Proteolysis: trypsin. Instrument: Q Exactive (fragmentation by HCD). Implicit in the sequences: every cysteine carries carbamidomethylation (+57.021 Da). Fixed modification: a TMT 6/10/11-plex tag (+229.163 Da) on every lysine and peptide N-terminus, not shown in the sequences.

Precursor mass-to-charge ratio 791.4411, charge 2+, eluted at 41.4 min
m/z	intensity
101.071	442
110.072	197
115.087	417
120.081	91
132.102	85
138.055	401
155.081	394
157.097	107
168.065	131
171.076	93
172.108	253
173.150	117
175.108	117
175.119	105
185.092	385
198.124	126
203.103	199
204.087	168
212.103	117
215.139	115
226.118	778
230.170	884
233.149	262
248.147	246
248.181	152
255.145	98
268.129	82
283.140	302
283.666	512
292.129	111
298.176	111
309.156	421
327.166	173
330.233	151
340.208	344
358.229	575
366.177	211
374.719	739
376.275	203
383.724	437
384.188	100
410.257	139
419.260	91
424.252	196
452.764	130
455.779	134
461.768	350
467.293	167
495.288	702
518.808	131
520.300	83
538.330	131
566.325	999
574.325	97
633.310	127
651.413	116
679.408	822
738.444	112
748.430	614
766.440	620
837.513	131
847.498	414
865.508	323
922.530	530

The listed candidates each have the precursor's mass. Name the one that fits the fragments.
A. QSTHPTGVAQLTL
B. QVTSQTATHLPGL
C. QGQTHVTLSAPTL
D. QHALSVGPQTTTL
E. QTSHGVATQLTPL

QHALSVGPQTTTL, listed as D. Series b and y, matched ions: 3 for A, 2 for B, 4 for C, 11 for D and 2 for E.

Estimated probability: 99%
Identified fragments:
101.071  Imm-Q
110.072  Imm-H
132.102  y1
155.081  int GP
157.097  int VG
175.108  int TT-CO
185.092  int TT-H2O
198.124  int PQ-CO
203.103  int TT
215.139  y2-H2O
226.118  int PQ
230.170  intact tag
233.149  y2
283.140  int GPQ
309.156  int PQT-H2O
327.166  int PQT
330.233  a1
358.229  b1
384.188  int GPQT
424.252  b6-H2O++
452.764  b7-H2O++
461.768  b7++
467.293  a2
495.288  b2
538.330  a3
566.325  b3
574.325  b9++
651.413  a4
679.408  b4
738.444  a5
748.430  b5-H2O
766.440  b5
837.513  a6
847.498  b6-H2O
865.508  b6
922.530  b7